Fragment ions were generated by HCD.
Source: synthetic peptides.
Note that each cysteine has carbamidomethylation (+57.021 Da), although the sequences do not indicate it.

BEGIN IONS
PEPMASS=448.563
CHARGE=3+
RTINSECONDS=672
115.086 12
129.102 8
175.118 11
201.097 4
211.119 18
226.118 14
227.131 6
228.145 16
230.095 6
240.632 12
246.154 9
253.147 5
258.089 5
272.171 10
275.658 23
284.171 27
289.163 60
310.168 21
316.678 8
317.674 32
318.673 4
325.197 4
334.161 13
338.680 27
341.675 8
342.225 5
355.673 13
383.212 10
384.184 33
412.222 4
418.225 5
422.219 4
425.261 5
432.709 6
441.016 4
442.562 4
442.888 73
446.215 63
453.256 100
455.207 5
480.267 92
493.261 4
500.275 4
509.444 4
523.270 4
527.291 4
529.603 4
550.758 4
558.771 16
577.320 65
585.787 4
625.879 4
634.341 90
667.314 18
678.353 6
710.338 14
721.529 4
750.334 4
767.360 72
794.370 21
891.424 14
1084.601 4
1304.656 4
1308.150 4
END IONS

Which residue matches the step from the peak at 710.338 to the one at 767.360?
The step is 57.022; glycine (G) has residue mass 57.021 and matches it.

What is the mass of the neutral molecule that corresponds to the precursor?
Applying (m/z − 1.00728) × 3 yields 1342.667 Da.

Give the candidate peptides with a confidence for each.
ARPQPCGPPHAR
Reliability: high

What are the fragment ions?
175.118 y1, 211.119 b2-NH3, 226.118 internal-PQ, 227.131 b4(2+), 228.145 b2, 230.095 internal-PC-CO, 246.154 y2, 258.089 internal-PC, 275.658 b5(2+), 289.163 y5(2+), 317.674 y6(2+), 325.197 b3, 355.673 b6(2+), 383.212 y3, 384.184 b7(2+), 425.261 a4, 432.709 b8(2+), 442.562 precursor-H2O(3+), 442.888 precursor-NH3(3+), 446.215 y8(2+), 453.256 b4, 480.267 y4, 558.771 y10(2+), 577.320 y5, 634.341 y6, 710.338 b6, 750.334 b7-NH3, 767.360 b7, 794.370 y7, 891.424 y8